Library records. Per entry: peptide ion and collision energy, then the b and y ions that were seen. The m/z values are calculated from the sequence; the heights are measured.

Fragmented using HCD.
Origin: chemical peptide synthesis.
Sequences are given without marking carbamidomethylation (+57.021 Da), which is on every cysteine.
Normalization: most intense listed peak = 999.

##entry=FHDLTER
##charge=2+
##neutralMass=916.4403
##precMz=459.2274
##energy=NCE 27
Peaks
	175.119:70 y1
	285.135:509 b2
	385.693:999 y6++
	400.162:80 b3
	405.209:50 y3
	513.246:10 b4
	518.293:160 y4
	633.320:789 y5
	770.379:40 y6

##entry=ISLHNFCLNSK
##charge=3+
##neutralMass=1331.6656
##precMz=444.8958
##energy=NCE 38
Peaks
	147.113:569 y1
	201.123:210 b2
	234.145:999 y2
	348.188:729 y3
	451.266:10 b4
	461.272:440 y4
	510.240:609 y8++
	565.309:50 b5
	566.782:30 y9++
	610.298:40 y10++
	621.302:400 y5
	712.378:20 b6
	768.371:440 y6
	872.408:60 b7
	882.414:609 y7
	1019.473:120 y8

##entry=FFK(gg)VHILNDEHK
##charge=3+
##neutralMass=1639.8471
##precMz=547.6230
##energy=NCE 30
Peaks
	147.113:120 y1
	284.172:140 y2
	295.144:100 b2
	387.208:100 b5++
	413.214:80 y3
	434.730:40 y7++
	443.750:50 b6++
	500.292:30 b7++
	503.259:120 y8++
	528.241:20 y4
	537.282:80 b3
	552.793:130 y9++
	614.827:50 b9++
	636.350:50 b4
	642.284:170 y5
	673.862:999 y10++
	679.349:20 b10++
	747.397:759 y11++
	755.368:340 y6
	773.409:160 b5
	868.452:160 y7
	886.493:20 b6
	1005.511:130 y8
	1104.580:50 y9
	1357.690:30 b10

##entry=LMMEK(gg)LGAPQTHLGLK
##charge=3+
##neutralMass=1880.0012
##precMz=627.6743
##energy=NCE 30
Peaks
	147.113:120 y1
	245.132:450 b2
	260.197:40 y2
	317.218:160 y3
	376.172:40 b3
	430.302:100 y4
	447.264:979 y8++
	482.782:100 y9++
	505.215:60 b4
	511.293:120 y10++
	567.361:110 y5
	567.835:110 y11++
	668.409:210 y6
	688.904:360 y12++
	726.360:60 b12++
	753.425:320 y13++
	796.468:90 y7
	811.413:60 b14++
	818.946:939 y14++
	860.437:40 b6
	884.466:310 y15++
	893.520:999 y8
	964.557:140 y9
	988.495:130 b8
	1021.579:629 y10
	1134.663:260 y11

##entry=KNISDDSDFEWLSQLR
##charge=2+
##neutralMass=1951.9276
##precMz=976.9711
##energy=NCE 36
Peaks
	175.119:488 y1
	243.145:431 b2
	288.203:159 y2
	356.229:307 b3
	416.262:170 y3
	443.261:68 b4
	503.294:636 y4
	558.288:159 b5
	616.378:329 y5
	673.315:91 b6
	802.457:750 y6
	931.500:307 y7
	1078.568:999 y8
	1151.485:68 b10
	1193.595:284 y9
	1280.627:636 y10
	1395.654:363 y11
	1510.681:250 y12
	1597.713:397 y13
	1710.797:57 y14

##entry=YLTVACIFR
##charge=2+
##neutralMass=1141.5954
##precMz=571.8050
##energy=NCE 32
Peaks
	175.119:60 y1
	277.155:300 b2
	322.187:50 y2
	333.673:10 y5++
	378.202:100 b3
	435.271:40 y3
	595.302:170 y4
	666.339:589 y5
	765.408:300 y6
	866.455:999 y7
	979.539:70 y8

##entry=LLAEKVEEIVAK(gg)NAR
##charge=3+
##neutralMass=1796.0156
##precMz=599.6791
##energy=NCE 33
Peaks
	175.119:60 y1
	227.175:230 b2
	246.156:50 y2
	298.213:40 b3
	301.672:30 y4++
	337.191:150 y5++
	360.199:190 y3
	386.725:130 y6++
	427.255:30 b4
	443.267:30 y7++
	456.755:60 b8++
	513.297:10 b9++
	555.350:30 b5
	602.337:370 y4
	654.419:60 b6
	673.374:999 y5
	685.891:150 y11++
	750.412:70 y12++
	772.442:629 y6
	783.461:60 b7
	785.931:440 y13++
	842.473:190 y14++
	885.526:140 y7
	912.504:420 b8
	1014.569:120 y8
	1025.588:210 b9
	1124.656:30 b10
	1143.612:240 y9
	1195.693:10 b11
	1242.680:130 y10

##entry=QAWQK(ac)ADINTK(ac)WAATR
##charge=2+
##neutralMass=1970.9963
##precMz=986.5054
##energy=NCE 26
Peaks
	175.119:80 y1
	200.103:100 b2
	276.167:240 y2
	347.204:360 y3
	386.182:320 b3
	418.241:420 y4
	514.241:110 b4
	604.320:380 y5
	755.383:80 b6
	774.426:180 y6
	793.918:70 y13++
	875.473:230 y7
	886.958:340 y14++
	989.516:799 y8
	1102.600:370 y9
	1217.627:859 y10
	1288.664:999 y11
	1458.770:460 y12
	1586.828:180 y13

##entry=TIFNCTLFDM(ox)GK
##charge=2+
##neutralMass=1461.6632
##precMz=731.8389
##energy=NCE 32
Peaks
	147.113:90 y1
	204.134:190 y2
	215.139:999 b2
	351.170:470 y3
	362.207:120 b3
	466.197:579 y4
	476.250:60 b4
	494.217:60 y8++
	551.239:30 y9++
	613.265:749 y5
	624.773:40 y10++
	636.281:90 b5
	726.349:500 y6
	827.397:539 y7
	987.427:460 y8
	1101.470:400 y9
	1248.539:490 y10

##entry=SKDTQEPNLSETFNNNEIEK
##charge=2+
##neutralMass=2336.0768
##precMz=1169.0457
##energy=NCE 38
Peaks
	147.113:460 y1
	216.134:839 b2
	276.155:679 y2
	331.161:999 b3
	389.239:559 y3
	432.209:480 b4
	518.282:380 y4
	560.267:519 b5
	632.325:400 y5
	689.310:999 b6
	746.368:599 y6
	860.411:759 y7
	900.406:130 b8
	1007.479:350 y8
	1013.490:240 b9
	1108.527:370 y9
	1237.570:230 y10
	1324.602:340 y11
	1437.686:120 y12
	1648.781:260 y14

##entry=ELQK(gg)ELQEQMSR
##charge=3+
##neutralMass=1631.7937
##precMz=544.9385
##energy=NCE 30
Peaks
	175.119:120 y1
	243.134:100 b2
	261.129:20 y4++
	262.151:210 y2
	325.650:20 y5++
	371.193:80 b3
	371.690:10 b5++
	389.679:40 y6++
	393.191:400 y3
	446.221:40 y7++
	492.261:20 b7++
	510.743:10 y8++
	521.250:529 y4
	613.330:130 b4
	631.812:210 y9++
	650.293:999 y5
	686.332:10 b10++
	695.841:70 y10++
	742.373:70 b5
	778.351:509 y6
	855.457:30 b6
	891.435:160 y7
	1020.478:90 y8

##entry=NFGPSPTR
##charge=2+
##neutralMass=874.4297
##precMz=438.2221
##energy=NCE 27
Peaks
	175.119:20 y1
	262.119:250 b2
	279.156:140 y5++
	307.666:20 y6++
	319.140:80 b3
	373.219:80 y3
	381.201:30 y7++
	460.251:40 y4
	557.304:410 y5
	614.326:999 y6
	761.394:30 y7

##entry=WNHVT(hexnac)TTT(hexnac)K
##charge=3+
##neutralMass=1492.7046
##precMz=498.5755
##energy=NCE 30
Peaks
	147.113:400 y1
	301.130:230 b2
	438.188:999 b3
	451.240:599 y2
	537.257:509 b4